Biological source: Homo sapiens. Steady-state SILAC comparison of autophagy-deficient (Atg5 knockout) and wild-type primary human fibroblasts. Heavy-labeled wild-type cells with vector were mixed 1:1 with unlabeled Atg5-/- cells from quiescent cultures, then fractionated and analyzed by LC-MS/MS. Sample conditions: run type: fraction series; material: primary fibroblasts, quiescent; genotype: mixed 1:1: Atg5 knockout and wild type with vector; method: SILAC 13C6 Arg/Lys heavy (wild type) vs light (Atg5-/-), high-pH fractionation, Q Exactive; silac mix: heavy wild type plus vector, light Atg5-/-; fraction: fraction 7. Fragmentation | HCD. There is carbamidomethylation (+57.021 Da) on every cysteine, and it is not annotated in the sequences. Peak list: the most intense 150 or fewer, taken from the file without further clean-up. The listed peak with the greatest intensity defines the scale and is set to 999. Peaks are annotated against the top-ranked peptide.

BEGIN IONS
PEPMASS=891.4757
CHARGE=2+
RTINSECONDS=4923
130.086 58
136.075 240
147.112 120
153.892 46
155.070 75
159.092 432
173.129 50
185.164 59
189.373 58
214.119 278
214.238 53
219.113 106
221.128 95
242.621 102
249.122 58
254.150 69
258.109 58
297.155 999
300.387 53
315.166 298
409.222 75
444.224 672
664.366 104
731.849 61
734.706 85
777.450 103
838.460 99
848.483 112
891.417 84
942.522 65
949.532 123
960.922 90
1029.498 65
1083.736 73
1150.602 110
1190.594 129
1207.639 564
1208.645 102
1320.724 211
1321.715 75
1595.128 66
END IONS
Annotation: y1 = 147.112, y5 = 664.366, y6 = 777.450, y7 = 848.483, y8 = 949.532, y10 = 1150.602, y11 = 1207.639, y12 = 1320.724, b2 = 214.119, b3 = 315.166, y1-NH3 = 130.086, y11-NH3 = 1190.594, b3-H2O = 297.155, b4-H2O = 444.224, internal TF-CO = 221.128, internal TF = 249.122, internal QE = 258.109, y11 isotope = 1208.645
Suggested sequence: [Carbamyl]-AVTFIGNSTAIQELFK
ID confidence: almost certain
Elemental formula: C81H128N20O25; Precursor mass error: +0.5 ppm; Precursor neutral mass: 1780.937 Da; Stretches of unproven order: A1-V2, N7-S8, Q12-F15